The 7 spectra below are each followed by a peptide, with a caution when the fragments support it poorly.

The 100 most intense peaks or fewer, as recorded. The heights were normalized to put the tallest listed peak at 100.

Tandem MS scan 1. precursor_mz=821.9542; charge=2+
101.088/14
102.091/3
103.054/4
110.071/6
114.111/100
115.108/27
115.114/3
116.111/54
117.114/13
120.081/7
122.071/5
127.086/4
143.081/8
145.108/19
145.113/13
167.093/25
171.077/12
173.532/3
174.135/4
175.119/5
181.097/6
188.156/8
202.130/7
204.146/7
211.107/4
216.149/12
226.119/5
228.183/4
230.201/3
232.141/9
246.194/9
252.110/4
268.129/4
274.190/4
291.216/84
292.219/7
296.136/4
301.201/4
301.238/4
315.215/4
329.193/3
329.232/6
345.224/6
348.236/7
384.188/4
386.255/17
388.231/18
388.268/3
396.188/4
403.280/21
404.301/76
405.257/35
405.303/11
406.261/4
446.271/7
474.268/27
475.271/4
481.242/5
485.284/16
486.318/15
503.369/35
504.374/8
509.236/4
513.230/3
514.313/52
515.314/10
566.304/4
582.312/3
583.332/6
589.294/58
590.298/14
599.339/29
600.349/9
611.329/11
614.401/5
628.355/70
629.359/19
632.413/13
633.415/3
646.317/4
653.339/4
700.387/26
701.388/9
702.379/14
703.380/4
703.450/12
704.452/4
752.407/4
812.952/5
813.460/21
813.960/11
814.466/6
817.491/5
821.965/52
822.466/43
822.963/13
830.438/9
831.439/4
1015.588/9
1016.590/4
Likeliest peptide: [iTRAQ4plex]-SLEDLQLTH[Carbamidomethyl]NK[iTRAQ4plex]
Estimated probability: 75%
Other contenders: something else (prob. 25%)
Annotated peaks: 291.216 y1, 405.257 y2, 599.339 y3, 700.387 y4, 232.141 b1, 345.224 b2, 474.268 b3, 589.294 b4, 702.379 b5, 830.438 b6, 274.190 y1-NH3, 388.231 y2-NH3, 582.312 y3-NH3, 204.146 a1, 446.271 a3, 812.952 precursor-H2O 2+, 110.071 immonium H, 145.108 intact tag, 114.111 reporter, 115.108 reporter, 115.114 reporter, 116.111 reporter, 117.114 reporter, 292.219 y1 iso1, 406.261 y2 iso1, 475.271 b3 iso1, 590.298 b4 iso1, 701.388 y4 iso1, 703.380 b5 iso1, 831.439 b6 iso1

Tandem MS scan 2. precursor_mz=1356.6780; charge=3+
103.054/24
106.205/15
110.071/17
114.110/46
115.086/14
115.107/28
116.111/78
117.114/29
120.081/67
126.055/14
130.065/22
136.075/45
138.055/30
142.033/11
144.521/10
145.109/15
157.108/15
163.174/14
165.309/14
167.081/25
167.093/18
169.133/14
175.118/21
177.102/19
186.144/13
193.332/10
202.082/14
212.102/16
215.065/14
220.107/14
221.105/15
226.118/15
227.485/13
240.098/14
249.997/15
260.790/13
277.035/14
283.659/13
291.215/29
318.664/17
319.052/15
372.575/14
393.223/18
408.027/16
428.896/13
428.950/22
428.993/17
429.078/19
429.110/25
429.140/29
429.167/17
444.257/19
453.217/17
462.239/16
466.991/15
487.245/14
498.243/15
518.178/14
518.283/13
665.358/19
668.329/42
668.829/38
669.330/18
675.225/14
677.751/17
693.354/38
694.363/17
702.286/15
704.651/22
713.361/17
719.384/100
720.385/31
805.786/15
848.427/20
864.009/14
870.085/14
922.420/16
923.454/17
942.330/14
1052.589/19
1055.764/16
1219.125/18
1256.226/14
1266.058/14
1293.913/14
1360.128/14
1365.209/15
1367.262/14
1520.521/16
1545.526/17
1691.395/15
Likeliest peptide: [iTRAQ4plex]-ALC[Carbamidomethyl]GFTEAAAQAAYLVGVSDPNSQAGQQGLVEPTQFAR at M+1
Estimated probability: 55%
Other contenders: something else (prob. 45%)
Annotated peaks: 175.118 y1, 393.223 y3, 719.384 y6, 848.427 y7, 693.354 b5, 923.454 b7, 157.108 y1-H2O, 665.358 a5, 120.081 immonium F, 136.075 immonium Y, 145.109 intact tag, 114.110 reporter, 115.107 reporter, 116.111 reporter, 117.114 reporter, 694.363 b5 iso1, 720.385 y6 iso1

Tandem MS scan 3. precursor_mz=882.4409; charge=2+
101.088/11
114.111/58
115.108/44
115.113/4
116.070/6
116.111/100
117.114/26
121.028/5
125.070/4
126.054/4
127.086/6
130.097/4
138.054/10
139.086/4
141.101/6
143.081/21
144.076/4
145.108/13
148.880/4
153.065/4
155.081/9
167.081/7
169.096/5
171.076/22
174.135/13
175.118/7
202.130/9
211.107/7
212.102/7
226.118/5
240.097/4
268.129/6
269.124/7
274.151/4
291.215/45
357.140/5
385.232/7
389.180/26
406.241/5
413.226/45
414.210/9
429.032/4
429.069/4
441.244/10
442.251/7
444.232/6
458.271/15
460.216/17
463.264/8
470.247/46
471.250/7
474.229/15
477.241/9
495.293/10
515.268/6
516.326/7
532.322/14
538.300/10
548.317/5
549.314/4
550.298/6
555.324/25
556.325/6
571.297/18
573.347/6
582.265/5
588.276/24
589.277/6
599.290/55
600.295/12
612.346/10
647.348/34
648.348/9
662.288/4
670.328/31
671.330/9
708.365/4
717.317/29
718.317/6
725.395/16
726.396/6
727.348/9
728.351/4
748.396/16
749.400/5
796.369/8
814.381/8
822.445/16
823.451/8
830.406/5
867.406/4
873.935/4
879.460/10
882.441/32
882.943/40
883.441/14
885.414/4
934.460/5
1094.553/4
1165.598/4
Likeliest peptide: [iTRAQ4plex]-GPNGEAGSAGPP[Oxidation]GPP[Oxidation]GLR
Estimated probability: 75%
Other contenders: something else (prob. 25%)
Annotated peaks: 175.118 y1, 458.271 y4, 555.324 y5, 612.346 y6, 725.395 y7, 822.445 y8, 879.460 y9, 1094.553 y12, 1165.598 y13, 202.130 b1, 413.226 b3, 470.247 b4, 599.290 b5, 670.328 b6, 727.348 b7, 814.381 b8, 885.414 b9, 441.244 y4-NH3, 538.300 y5-NH3, 708.365 y7-NH3, 582.265 b5-NH3, 796.369 b8-H2O, 867.406 b9-H2O, 174.135 a1, 385.232 a3, 442.251 a4, 571.297 a5, 873.935 precursor-NH3 2+, 882.441 precursor 2+, 127.086 int GP-CO, 143.081 int P[Oxidation]G-CO, 155.081 int GP, 171.076 int P[Oxidation]G, 211.107 int PP[Oxidation], 212.102 int PN, 226.118 int AGP, 268.129 int GPP[Oxidation], 269.124 int PNG, 145.108 intact tag, 114.111 reporter, 115.108 reporter, 115.113 reporter, 116.111 reporter, 117.114 reporter, 471.250 b4 iso1, 556.325 y5 iso1, 600.295 b5 iso1, 671.330 b6 iso1, 726.396 y7 iso1, 728.351 b7 iso1, 823.451 y8 iso1, 882.943 precursor 2+ iso1, 883.441 precursor 2+ iso2

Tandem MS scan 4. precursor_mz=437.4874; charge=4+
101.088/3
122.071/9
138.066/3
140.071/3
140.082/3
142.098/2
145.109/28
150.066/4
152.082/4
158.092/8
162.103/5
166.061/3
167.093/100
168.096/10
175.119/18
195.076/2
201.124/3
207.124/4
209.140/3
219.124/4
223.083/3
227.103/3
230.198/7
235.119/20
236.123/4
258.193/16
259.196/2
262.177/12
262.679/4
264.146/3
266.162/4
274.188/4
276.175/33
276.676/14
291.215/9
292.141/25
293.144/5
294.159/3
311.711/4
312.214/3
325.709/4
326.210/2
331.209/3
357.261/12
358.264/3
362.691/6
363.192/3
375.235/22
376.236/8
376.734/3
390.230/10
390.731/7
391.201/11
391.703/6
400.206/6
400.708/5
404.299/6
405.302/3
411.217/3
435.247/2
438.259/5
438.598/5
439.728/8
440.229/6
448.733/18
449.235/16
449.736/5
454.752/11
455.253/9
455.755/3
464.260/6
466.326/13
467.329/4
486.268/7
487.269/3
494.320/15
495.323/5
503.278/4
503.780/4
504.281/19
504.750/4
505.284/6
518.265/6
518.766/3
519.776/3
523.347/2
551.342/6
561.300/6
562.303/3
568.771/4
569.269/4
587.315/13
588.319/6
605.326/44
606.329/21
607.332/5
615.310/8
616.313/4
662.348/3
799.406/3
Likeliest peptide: [iTRAQ4plex]-LVHVEEPH[Carbamidomethyl]TETVR
Estimated probability: 40%
Other contenders: [iTRAQ4plex]-LVH[Carbamidomethyl]VEEPHTETVR (prob. 35%); something else (prob. 25%)
Positional isomers that this scan does not fully resolve.
Annotated peaks, taking the likeliest candidate: 175.119 y1, 274.188 y2, 375.235 y3, 504.281 y4, 605.326 y5, 799.406 y6, 400.206 y6 2+, 448.733 y7 2+, 258.193 b1, 357.261 b2, 494.320 b3, 158.092 y1-NH3, 486.268 y4-H2O, 587.315 y5-H2O, 294.159 y5-H2O 2+, 391.201 y6-H2O 2+, 439.728 y7-H2O 2+, 568.771 y9-H2O 2+, 230.198 a1, 466.326 a3, 145.109 intact tag, 259.196 b1 iso1, 358.264 b2 iso1, 376.236 y3 iso1, 391.703 y6-H2O 2+ iso1, 400.708 y6 2+ iso1, 440.229 y7-H2O 2+ iso1, 449.235 y7 2+ iso1, 449.736 y7 2+ iso2, 467.329 a3 iso1, 487.269 y4-H2O iso1, 495.323 b3 iso1, 505.284 y4 iso1, 569.269 y9-H2O 2+ iso1, 588.319 y5-H2O iso1, 606.329 y5 iso1, 607.332 y5 iso2

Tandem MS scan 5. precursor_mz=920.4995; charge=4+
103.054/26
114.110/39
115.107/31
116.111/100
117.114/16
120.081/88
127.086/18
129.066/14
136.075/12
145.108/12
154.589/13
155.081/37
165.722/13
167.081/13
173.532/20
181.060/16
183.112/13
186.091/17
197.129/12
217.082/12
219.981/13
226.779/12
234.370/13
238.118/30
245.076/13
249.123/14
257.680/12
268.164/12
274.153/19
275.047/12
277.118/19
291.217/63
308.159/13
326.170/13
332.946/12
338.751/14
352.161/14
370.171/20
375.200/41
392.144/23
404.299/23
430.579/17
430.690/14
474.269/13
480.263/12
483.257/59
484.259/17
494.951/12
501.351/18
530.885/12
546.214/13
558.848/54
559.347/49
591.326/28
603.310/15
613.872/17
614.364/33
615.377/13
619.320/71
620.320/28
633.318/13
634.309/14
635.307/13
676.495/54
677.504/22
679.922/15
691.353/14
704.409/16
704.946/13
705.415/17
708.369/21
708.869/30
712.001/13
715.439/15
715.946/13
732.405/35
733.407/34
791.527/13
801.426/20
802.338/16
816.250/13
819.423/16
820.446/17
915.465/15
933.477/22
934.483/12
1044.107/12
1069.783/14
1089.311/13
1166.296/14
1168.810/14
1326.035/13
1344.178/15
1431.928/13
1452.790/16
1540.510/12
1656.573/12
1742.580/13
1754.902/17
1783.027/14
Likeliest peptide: [iTRAQ4plex]-ETPFLSNPGTNLVFEDEITALQPEVDK[iTRAQ4plex]LK[iTRAQ4plex] at M+2
Estimated probability: 85%
Other contenders: something else (prob. 15%)
Annotated peaks: 291.217 y1, 404.299 y2, 676.495 y3, 338.751 y3 2+, 791.527 y4, 558.848 y7 2+, 274.153 b1, 375.200 b2, 619.320 b4, 732.405 b5, 933.477 b7, 613.872 y8-H2O 2+, 614.364 y8-NH3 2+, 801.426 b6-H2O, 915.465 b7-H2O, 591.326 a4, 704.409 a5, 308.159 int PEV-H2O, 326.170 int PEV, 370.171 int NPGT, 392.144 int FED, 474.269 int NLVF, 483.257 int PGTNL, 120.081 immonium F, 145.108 intact tag, 114.110 reporter, 115.107 reporter, 116.111 reporter, 117.114 reporter, 484.259 int PGTNL iso1, 559.347 y7 2+ iso1, 620.320 b4 iso1, 677.504 y3 iso1, 705.415 a5 iso1, 733.407 b5 iso1, 934.483 b7 iso1

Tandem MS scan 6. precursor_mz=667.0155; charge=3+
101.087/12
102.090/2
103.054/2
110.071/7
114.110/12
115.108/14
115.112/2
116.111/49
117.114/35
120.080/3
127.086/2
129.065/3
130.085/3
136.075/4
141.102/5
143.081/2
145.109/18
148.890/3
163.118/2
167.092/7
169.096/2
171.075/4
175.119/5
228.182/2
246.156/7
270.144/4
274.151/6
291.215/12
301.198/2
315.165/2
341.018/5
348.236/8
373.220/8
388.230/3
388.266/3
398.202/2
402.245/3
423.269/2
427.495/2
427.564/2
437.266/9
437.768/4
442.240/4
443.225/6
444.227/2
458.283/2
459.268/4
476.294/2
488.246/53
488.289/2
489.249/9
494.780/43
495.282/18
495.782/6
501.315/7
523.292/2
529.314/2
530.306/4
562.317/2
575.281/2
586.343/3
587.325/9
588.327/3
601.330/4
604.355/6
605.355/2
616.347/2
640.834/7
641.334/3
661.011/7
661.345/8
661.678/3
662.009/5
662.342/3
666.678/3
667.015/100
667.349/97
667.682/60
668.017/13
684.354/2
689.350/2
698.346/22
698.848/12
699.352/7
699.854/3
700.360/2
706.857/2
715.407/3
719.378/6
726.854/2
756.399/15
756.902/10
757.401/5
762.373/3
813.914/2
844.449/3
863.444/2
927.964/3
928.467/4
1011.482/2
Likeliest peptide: no reliable match

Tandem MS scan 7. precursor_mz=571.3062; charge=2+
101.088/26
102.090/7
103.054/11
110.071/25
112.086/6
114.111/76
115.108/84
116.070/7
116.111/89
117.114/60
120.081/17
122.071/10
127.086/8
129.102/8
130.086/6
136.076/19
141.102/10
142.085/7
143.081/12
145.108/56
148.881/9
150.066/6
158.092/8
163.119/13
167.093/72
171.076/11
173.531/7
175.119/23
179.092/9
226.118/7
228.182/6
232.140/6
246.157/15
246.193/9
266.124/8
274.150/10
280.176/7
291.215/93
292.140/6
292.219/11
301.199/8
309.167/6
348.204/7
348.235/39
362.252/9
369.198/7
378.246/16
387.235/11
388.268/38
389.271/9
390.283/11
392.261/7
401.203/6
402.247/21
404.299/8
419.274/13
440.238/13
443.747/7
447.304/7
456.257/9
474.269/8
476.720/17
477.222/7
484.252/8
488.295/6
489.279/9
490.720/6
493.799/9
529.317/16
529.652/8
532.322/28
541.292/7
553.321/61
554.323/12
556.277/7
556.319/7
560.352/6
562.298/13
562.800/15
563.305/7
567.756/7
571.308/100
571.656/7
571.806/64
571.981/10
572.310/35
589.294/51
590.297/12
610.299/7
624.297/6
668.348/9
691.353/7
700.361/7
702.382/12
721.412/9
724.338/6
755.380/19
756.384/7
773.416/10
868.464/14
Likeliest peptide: [iTRAQ4plex]-ELSDIAH[Carbamidomethyl]R
Estimated probability: 90%
Other contenders: none in contention
Annotated peaks: 175.119 y1, 369.198 y2, 440.238 y3, 553.321 y4, 668.348 y5, 755.380 y6, 868.464 y7, 274.150 b1, 387.235 b2, 474.269 b3, 589.294 b4, 702.382 b5, 773.416 b6, 484.252 b7 2+, 158.092 y1-NH3, 456.257 b3-H2O, 246.157 a1, 562.298 precursor-H2O 2+, 562.800 precursor-NH3 2+, 571.308 precursor 2+, 110.071 immonium H, 112.086 immonium R-NH3, 145.108 intact tag, 114.111 reporter, 115.108 reporter, 116.111 reporter, 117.114 reporter, 554.323 y4 iso1, 563.305 precursor-NH3 2+ iso1, 571.806 precursor 2+ iso1, 572.310 precursor 2+ iso2, 590.297 b4 iso1, 756.384 y6 iso1

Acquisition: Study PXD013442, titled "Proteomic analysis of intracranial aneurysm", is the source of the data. Sample origin: Homo sapiens. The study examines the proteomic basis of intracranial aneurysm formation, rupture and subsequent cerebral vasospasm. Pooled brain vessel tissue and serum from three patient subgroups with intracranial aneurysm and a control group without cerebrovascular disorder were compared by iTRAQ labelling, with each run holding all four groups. Pooled tissue disrupted in liquid nitrogen, lysed in 0.5% SDS/100 mM TEAB, BCA assay; serum pooled and depleted with MARS-14 column; iTRAQ labelling; LC-MS/MS on LTQ Orbitrap. Experimental condition: material: brain vessel tissue; groups in itraq mix: control and three intracranial aneurysm subgroups (pooled). Digestion protease: trypsin. Instrument: LTQ Orbitrap, HCD.